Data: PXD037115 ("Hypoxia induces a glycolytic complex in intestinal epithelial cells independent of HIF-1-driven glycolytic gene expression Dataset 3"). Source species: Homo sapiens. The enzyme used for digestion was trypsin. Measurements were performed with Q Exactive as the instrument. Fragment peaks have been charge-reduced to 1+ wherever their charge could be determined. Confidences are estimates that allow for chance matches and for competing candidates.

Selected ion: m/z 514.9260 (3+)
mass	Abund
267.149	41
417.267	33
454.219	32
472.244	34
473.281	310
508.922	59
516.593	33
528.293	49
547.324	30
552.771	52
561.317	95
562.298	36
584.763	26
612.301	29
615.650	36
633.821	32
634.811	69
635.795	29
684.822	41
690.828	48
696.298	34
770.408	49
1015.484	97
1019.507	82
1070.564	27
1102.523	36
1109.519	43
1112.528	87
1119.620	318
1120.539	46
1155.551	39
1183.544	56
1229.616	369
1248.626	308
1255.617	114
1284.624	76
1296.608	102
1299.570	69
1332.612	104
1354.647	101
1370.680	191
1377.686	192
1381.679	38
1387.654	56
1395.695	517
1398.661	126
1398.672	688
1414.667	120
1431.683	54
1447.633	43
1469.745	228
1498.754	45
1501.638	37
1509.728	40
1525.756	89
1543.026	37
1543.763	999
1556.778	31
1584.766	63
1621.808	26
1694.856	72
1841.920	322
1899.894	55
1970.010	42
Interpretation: not identified